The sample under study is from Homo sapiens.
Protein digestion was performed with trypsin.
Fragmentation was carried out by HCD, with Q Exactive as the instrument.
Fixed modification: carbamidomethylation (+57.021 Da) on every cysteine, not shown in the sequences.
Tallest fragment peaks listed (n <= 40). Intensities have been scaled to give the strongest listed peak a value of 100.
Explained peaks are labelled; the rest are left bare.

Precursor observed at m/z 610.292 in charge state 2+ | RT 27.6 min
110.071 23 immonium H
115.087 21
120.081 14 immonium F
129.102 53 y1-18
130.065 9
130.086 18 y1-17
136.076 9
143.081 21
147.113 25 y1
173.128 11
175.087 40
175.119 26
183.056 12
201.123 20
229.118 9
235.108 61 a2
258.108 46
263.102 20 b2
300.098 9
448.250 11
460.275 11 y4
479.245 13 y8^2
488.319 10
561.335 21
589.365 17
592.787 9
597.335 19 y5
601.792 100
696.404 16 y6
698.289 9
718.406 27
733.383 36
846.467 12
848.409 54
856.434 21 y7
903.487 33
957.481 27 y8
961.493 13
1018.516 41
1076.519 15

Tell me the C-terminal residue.
K, lysine.

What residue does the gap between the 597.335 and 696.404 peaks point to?
The gap comes to 99.069. The residue that fits is valine (V), residue mass 99.068.

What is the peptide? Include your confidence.
DFTCVHQ(deam)ALK (prob. 95%)

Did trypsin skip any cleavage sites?
Missed cleavages: none.

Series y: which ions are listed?
y1, y4, y5, y6, y7 and y8.

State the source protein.
Plasma protease C1 inhibitor (SERPING1, P05155), residues 202 to 211.